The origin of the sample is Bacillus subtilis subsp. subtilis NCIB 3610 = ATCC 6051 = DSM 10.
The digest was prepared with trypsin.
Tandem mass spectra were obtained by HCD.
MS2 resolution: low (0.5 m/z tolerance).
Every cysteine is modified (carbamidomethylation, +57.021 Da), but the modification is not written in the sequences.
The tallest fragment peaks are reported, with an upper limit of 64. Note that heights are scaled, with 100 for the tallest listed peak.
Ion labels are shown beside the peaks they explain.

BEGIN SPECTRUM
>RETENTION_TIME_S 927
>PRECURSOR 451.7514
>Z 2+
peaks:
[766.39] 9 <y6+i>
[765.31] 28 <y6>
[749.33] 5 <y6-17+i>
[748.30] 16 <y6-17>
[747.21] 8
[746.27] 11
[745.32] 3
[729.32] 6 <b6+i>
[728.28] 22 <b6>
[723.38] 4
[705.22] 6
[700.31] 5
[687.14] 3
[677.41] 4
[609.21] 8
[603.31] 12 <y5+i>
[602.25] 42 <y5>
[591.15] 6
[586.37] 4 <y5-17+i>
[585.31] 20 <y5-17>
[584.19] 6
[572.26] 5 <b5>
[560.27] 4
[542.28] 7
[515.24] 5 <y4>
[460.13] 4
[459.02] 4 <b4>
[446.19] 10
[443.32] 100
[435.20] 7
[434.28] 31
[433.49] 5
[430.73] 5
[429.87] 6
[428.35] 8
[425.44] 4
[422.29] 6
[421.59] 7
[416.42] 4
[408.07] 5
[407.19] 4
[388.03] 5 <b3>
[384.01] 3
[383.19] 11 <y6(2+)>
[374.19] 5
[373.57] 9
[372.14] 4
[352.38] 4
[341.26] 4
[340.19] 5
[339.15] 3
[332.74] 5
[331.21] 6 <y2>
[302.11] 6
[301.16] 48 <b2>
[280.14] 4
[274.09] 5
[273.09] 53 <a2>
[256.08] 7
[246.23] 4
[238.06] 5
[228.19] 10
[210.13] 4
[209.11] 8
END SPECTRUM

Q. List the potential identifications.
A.
- HYSALRR - secure, 99%

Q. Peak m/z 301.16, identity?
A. m/z: 301.16 | Ion: b2 | Description: the first 2 residues (HY), charge 1+

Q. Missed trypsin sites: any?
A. Yes, 1: after R6.